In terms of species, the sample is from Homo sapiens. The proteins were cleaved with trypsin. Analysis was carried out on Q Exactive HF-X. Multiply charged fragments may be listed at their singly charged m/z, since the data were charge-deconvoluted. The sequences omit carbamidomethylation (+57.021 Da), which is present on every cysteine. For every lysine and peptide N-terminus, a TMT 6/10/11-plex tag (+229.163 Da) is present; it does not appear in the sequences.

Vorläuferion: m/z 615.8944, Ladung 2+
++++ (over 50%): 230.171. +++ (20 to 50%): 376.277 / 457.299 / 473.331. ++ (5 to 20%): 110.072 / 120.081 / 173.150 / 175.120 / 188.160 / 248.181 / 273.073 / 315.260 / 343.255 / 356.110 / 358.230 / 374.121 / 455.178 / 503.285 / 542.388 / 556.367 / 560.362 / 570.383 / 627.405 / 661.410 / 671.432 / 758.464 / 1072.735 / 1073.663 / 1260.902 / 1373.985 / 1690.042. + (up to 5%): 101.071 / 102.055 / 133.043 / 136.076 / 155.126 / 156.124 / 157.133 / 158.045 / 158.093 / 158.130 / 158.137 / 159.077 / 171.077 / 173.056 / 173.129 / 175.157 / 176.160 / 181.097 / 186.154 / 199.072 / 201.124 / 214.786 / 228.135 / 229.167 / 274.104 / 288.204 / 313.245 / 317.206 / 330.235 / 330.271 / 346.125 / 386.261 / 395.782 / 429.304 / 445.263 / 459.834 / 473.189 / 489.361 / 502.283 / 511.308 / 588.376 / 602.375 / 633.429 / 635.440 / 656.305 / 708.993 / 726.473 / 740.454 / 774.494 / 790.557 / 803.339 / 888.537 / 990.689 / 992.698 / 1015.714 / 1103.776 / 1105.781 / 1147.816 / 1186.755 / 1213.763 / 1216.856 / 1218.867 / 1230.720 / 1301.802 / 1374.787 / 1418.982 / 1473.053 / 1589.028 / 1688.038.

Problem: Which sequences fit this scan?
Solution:
1) LNLTSPK, 0.98

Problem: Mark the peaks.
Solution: whole tag = 230.17, y2 = 473.33, b2 = 457.30, y1 = 376.28, b1 = 343.26, a1 = 315.26, y3 = 560.36, b3 = 570.38, b5 = 758.46, y4 = 661.41, b4 = 671.43, a3 = 542.39, y6 = 888.54, a2 = 429.30, b5-H2O = 740.45, y5 = 774.49